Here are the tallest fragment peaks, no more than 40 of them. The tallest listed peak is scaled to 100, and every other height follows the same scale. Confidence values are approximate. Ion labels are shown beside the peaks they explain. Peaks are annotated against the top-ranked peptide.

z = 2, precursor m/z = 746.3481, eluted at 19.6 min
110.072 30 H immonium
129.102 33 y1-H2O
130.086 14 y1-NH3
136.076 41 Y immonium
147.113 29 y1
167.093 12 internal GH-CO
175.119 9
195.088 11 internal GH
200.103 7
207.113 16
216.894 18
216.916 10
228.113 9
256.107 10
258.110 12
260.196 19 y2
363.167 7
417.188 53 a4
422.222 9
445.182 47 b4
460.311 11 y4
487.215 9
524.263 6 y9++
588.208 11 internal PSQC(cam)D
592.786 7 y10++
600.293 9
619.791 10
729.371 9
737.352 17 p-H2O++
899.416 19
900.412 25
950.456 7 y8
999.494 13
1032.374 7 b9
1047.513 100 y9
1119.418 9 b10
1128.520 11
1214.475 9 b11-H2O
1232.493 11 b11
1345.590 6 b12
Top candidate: YSGHPSQC(cam)DSILK
Conf.: confident
Elemental formula: C63H98N18O22S | Calculated mass: 1490.6824 Da | Precursor mass error: -0.5 ppm | Bond coverage: 7 of 12 | Residues the ladder does not order: Y1-G3, S6-D9

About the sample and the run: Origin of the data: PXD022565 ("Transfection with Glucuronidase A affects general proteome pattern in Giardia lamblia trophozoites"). The specimen is from Giardia duodenalis assemblage B. Conditions of this sample: strain: WBC6; material: trophozoites; genotype: wild type (untransfected); medium: modified TYI-S-33. The sample was digested using trypsin. Instrument and fragmentation method: Q Exactive HF, HCD.